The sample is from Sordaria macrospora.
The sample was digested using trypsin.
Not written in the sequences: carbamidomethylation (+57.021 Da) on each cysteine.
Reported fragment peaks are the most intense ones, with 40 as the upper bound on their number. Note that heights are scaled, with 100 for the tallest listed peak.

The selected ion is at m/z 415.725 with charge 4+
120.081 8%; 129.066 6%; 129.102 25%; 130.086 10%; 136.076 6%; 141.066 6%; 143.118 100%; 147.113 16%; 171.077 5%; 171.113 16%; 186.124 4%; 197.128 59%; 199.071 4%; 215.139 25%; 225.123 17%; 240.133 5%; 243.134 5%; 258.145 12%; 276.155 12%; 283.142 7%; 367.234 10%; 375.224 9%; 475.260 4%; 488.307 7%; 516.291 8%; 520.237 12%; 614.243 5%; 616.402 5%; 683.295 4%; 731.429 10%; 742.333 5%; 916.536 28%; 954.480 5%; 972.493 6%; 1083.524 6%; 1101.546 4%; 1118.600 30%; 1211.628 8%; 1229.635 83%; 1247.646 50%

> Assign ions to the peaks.
y1+ +K (147.113); y2+ +E (276.155); y3+ +V (375.224); y4+ +L (488.307); y5+ +K (616.402); y6+ +D (731.429); y9++ +DGK (516.291); y10+ +S (1118.600); y11+ +E (1247.646); b2+ +EL (243.134); y1-H2O+ (129.102); y1-NH3+ (130.086); y2-H2O+ (258.145); y11-H2O+ (1229.635); b2-H2O+ (225.123); a2+ (215.139); int. LG-CO (143.118); int. LG (171.113); int. GK (186.124)

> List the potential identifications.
{"ELGIESDGKDKLVEK": "99%"}